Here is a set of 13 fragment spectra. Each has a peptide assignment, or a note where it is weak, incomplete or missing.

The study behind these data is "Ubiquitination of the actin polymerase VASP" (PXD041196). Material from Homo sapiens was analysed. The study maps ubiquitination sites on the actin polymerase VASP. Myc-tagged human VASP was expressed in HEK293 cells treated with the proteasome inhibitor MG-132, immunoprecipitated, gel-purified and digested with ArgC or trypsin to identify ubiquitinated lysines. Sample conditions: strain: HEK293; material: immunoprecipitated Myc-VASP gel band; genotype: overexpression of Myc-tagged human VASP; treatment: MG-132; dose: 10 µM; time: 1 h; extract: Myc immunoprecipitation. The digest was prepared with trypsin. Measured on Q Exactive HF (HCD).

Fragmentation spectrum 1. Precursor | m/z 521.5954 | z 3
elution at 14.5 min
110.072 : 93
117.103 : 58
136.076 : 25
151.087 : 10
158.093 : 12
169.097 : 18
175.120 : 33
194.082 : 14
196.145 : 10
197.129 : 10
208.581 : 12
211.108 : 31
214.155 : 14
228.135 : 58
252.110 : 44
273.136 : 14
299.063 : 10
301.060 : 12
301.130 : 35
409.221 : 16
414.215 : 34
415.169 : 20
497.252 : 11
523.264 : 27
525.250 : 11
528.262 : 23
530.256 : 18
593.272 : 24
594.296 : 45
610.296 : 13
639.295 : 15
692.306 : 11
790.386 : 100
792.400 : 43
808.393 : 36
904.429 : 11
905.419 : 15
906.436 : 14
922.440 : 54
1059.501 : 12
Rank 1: VQIYHNP[+15.9949]TANSFR
Estimated confidence: 60%
Could also be: something else (40%)
Peak assignments:
175.120  y1
409.221  y3
523.264  y4
594.296  y5
808.393  y7
922.440  y8
1059.501  y9
530.256  y9(2+)
228.135  b2
158.093  y1-NH3
790.386  y7-H2O
904.429  y8-H2O
905.419  y8-NH3
211.108  b2-NH3
252.110  internal HN
273.136  internal YH-CO
301.130  internal YH
414.215  internal IYH
110.072  H immonium
136.076  Y immonium

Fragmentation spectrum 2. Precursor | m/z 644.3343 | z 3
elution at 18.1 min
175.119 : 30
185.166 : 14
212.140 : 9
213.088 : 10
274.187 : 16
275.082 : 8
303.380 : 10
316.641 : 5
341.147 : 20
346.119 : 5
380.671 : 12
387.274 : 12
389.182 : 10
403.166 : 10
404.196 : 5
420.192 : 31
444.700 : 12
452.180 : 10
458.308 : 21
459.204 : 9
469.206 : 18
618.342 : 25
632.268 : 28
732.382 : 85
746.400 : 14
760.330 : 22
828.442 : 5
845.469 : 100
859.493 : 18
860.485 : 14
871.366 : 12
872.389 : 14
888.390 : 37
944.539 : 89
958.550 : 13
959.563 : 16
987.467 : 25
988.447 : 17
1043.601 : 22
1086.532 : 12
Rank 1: KM[+15.9949]QP[+15.9949]DQQVVINC[+57.0215]AIVR
Estimated confidence: 55%
Could also be: something else (45%)
Peak assignments:
175.119  y1
274.187  y2
387.274  y3
458.308  y4
618.342  y5
732.382  y6
845.469  y7
944.539  y8
1043.601  y9
828.442  y14(2+)
404.196  b3
632.268  b5
316.641  b5(2+)
760.330  b6
380.671  b6(2+)
888.390  b7
444.700  b7(2+)
987.467  b8
1086.532  b9
212.140  b2-CH4SO
871.366  b7-NH3
275.082  internal NC[+57.0215]
346.119  internal NC[+57.0215]A
459.204  internal INC[+57.0215]A

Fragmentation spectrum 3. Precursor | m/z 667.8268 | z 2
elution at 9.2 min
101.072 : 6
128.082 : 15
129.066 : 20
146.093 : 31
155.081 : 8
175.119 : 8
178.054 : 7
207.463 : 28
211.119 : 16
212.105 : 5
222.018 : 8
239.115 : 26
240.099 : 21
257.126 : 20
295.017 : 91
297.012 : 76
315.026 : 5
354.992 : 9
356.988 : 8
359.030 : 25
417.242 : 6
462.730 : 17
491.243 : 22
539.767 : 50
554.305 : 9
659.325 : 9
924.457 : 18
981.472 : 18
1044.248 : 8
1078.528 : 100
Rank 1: QQPGPSE[+57.0215]HIER
Estimated confidence: 70%
Could also be: something else (30%)
Peak assignments:
175.119  y1
417.242  y3
554.305  y4
924.457  y7
462.730  y7(2+)
981.472  y8
491.243  y8(2+)
1078.528  y9
539.767  y9(2+)
257.126  b2
239.115  b2-H2O
240.099  b2-NH3
101.072  a1
155.081  internal PG

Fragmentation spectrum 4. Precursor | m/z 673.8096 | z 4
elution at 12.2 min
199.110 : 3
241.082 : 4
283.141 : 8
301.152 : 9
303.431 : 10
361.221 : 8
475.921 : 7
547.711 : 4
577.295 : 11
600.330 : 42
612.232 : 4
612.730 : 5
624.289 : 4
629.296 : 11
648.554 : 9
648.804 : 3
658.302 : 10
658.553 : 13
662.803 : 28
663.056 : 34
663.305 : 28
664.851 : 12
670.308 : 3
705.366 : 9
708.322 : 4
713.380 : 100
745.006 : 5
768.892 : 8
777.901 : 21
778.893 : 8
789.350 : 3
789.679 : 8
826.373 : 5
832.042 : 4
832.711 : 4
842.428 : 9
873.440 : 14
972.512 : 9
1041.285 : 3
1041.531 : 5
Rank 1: TPKDESANQEEPEARVPAQSESVR and a calcium ion in place of two protons (+37.947 Da), position not fixed by the fragments
Estimated confidence: 90%
Organism: Homo sapiens
Peak assignments:
361.221  y3
577.295  y5
705.366  y6
873.440  y8
972.512  y9
600.330  y11(2+)
664.851  y12(2+)
713.380  y13(2+)
475.921  y13(3+)
777.901  y14(2+)
842.428  y15(2+)
789.350  y21(3+)
832.042  y22(3+)
624.289  y22(4+)
199.110  b2
663.305  b18(3+)
768.892  y14-H2O(2+)
789.679  y21(3+) M+1

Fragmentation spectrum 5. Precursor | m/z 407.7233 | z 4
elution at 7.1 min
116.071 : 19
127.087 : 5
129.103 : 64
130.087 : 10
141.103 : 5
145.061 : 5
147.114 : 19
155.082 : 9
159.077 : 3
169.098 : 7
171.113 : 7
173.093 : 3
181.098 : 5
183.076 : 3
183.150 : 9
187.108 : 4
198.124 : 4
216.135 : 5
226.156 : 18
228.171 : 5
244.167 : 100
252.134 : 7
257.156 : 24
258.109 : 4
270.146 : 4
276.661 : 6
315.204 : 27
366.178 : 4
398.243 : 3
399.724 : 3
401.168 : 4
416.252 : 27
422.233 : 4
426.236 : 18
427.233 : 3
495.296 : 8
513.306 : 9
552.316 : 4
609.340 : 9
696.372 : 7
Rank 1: KVSKQEE[+14.0157]ASGGPTAPK
Estimated confidence: 15%
Could also be: KVSKQE[+14.0157]EASGGPTAPK (15%); KVSK[+14.0157]QEEASGGPTAPK (5%); something else (65%)
Positional isomers that this scan does not fully resolve.
Peak assignments (best match):
147.114  y1
244.167  y2
416.252  y4
513.306  y5
257.156  y5(2+)
228.171  b2
315.204  b3
422.233  b7(2+)
129.103  y1-H2O
130.087  y1-NH3
226.156  y2-H2O
398.243  y4-H2O
495.296  y5-H2O
552.316  y6-H2O
276.661  y6-H2O(2+)
609.340  y7-H2O
696.372  y8-H2O
127.087  internal GP-CO
141.103  internal AP-CO
145.061  internal SG
155.082  internal GP
159.077  internal AS
169.098  internal AP
173.093  internal TA
187.108  internal VS
198.124  internal SK-H2O
216.135  internal SK
252.134  internal PTA-H2O
258.109  internal QE
270.146  internal PTA
401.168  internal QEE[+14.0157]

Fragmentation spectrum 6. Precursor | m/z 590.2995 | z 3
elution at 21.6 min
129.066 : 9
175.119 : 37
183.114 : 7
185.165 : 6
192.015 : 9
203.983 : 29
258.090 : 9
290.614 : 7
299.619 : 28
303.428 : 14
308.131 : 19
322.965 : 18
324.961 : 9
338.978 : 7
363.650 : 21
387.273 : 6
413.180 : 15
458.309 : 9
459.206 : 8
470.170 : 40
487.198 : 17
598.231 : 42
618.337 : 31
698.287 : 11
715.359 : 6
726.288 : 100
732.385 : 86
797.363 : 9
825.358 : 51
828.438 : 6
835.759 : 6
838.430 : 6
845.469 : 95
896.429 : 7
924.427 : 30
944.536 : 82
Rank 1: M[+15.9949]QPD[-18.0106]QQVVINC[+57.0215]AIVR
Estimated confidence: 80%
Could also be: something else (20%)
Peak assignments:
175.119  y1
387.273  y3
458.309  y4
618.337  y5
732.385  y6
845.469  y7
944.536  y8
470.170  b4
598.231  b5
726.288  b6
825.358  b7
924.427  b8
715.359  y6-NH3
828.438  y7-NH3
258.090  b2-H2O
797.363  a7
896.429  a8
459.206  internal INC[+57.0215]A

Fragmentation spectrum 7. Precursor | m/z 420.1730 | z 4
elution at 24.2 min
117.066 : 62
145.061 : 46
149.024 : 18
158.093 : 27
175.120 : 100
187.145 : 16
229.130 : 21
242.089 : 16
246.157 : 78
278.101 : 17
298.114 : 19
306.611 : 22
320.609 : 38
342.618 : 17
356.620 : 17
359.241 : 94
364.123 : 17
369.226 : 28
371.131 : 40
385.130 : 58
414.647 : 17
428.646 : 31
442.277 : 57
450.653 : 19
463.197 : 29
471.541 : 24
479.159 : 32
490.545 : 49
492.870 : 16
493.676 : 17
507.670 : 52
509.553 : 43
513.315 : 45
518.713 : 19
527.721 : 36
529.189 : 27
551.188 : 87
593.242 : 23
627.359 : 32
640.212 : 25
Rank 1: SGGGGLMEEM[+15.9949]NAMLAR + a calcium ion in place of two protons (+37.947 Da) (site open)
Estimated confidence: 20%
Could also be: SGGGGLMEEMNAM[+15.9949]LAR with a calcium ion in place of two protons (+37.947 Da) (unlocalised) (15%); SGGGGLM[+15.9949]EEMNAMLAR + a calcium ion in place of two protons (+37.947 Da) (site open) (5%); something else (60%)
Positional isomers that this scan does not fully resolve.
Peak assignments (best match):
175.120  y1
246.157  y2
359.241  y3
145.061  b2
158.093  y1-NH3
229.130  y2-NH3
298.114  b5-H2O
117.066  a2

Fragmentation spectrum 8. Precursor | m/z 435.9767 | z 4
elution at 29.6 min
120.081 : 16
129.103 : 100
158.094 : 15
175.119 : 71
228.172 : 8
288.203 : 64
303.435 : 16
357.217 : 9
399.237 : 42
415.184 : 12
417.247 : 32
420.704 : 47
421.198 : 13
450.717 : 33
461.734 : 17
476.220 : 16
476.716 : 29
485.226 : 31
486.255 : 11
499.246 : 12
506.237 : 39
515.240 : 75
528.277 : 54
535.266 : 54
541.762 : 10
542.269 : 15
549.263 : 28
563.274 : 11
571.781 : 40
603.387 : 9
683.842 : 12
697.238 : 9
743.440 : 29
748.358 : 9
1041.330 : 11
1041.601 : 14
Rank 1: VKEEIIEAFVQELR with a calcium ion in place of two protons (+37.947 Da) (unlocalised)
Estimated confidence: 90%
Organism: Homo sapiens
Peak assignments:
175.119  y1
288.203  y2
417.247  y3
515.240  y8(2+)
571.781  y9(2+)
228.172  b2
357.217  b3
486.255  b4
549.263  b9(2+)
158.094  y1-NH3
399.237  y3-H2O
528.277  y4-NH3
506.237  y8-H2O(2+)
563.274  y9-NH3(2+)
683.842  y11-H2O(2+)
748.358  y12-H2O(2+)
120.081  F immonium

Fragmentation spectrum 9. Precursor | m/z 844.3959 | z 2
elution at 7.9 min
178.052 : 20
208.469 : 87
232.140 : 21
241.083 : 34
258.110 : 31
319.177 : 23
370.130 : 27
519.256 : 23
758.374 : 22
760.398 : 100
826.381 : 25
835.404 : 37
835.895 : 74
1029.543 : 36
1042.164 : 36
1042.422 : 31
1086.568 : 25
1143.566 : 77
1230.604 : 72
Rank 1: QEEASGGPTAP[+15.9949]KAESGR
Estimated confidence: 65%
Could also be: something else (35%)
Peak assignments:
232.140  y2
319.177  y3
519.256  y5
760.398  y7
1029.543  y10
1086.568  y11
1143.566  y12
1230.604  y13
258.110  b2
241.083  b2-NH3
370.130  b3-NH3
835.404  precursor-H2O(2+)
835.895  precursor-NH3(2+)

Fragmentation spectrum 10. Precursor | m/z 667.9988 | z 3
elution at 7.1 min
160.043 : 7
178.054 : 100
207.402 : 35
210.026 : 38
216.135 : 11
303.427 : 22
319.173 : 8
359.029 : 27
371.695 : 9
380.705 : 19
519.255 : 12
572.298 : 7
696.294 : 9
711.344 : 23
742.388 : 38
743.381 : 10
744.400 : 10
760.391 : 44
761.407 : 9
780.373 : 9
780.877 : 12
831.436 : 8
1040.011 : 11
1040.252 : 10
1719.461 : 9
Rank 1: VSKQEEASGGPTAP[+15.9949]KAESGR
Estimated confidence: 40%
Could also be: something else (60%)
Peak assignments:
319.173  y3
519.255  y5
760.391  y7
380.705  y7(2+)
831.436  y8
780.373  y16(2+)
572.298  b5
742.388  y7-H2O
743.381  y7-NH3
371.695  y7-H2O(2+)
780.877  y16(2+) M+1

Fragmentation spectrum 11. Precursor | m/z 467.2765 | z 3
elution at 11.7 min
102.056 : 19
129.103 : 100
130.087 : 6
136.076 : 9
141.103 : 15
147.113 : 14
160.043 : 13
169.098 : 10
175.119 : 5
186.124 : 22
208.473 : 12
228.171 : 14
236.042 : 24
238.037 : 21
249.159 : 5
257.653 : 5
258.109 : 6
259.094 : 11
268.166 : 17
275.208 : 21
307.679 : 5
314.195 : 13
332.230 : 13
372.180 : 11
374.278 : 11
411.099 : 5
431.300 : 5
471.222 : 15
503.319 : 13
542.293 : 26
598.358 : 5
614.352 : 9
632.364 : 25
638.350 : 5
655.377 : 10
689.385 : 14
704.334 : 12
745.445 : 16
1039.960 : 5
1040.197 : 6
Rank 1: VKQE[+57.0215]LLEEVKK
Estimated confidence: 40%
Could also be: [+57.0215]-VKQELLEEVKK (20%); VK[+57.0215]QELLEEVKK (10%); something else (30%)
Positional isomers that this scan does not fully resolve.
Peak assignments (best match):
147.113  y1
275.208  y2
374.278  y3
503.319  y4
632.364  y5
745.445  y6
228.171  b2
542.293  b4
655.377  b5
129.103  y1-H2O
130.087  y1-NH3
614.352  y5-H2O
307.679  y5-H2O(2+)
638.350  b5-NH3
102.056  E immonium

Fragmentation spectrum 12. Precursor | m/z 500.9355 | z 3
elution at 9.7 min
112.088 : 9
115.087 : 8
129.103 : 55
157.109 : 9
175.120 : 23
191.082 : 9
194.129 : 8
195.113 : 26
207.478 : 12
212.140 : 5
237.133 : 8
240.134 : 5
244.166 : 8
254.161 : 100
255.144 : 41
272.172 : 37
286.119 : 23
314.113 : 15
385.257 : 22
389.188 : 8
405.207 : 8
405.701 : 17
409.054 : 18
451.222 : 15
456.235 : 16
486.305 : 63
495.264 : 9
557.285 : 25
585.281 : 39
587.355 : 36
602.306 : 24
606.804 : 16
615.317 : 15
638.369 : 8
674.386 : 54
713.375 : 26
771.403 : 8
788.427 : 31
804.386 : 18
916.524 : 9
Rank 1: RPW[+15.9949]EKNSTTLPR
Estimated confidence: 65%
Could also be: RP[+15.9949]WEKNSTTLPR (20%)
Positional isomers that this scan does not fully resolve.
Organism: Homo sapiens
Peak assignments (best match):
175.120  y1
272.172  y2
385.257  y3
486.305  y4
587.355  y5
674.386  y6
788.427  y7
916.524  y8
254.161  b2
456.235  b3
585.281  b4
713.375  b5
615.317  b10(2+)
157.109  y1-H2O
255.144  y2-NH3
771.403  y7-NH3
237.133  b2-NH3
405.207  b6-H2O(2+)
405.701  b6-NH3(2+)
606.804  b10-NH3(2+)
557.285  a4
495.264  precursor-NH3(3+)
112.088  R-NH3 immonium

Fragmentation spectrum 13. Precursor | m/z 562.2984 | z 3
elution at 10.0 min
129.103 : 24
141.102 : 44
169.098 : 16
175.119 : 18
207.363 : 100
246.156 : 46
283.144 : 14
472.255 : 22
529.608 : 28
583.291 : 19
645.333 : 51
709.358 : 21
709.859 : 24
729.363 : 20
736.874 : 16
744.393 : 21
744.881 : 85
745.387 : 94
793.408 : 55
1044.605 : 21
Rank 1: VPAQSESVRRPW[+15.9949]EK
Estimated confidence: 25%
Could also be: VPAQSESVRRP[+15.9949]WEK (15%); something else (60%)
Positional isomers that this scan does not fully resolve.
Peak assignments (best match):
645.333  y10(2+)
709.358  y11(2+)
744.881  y12(2+)
793.408  y13(2+)
129.103  y1-H2O
472.255  internal ESVR
709.859  y11(2+) M+1
745.387  y12(2+) M+1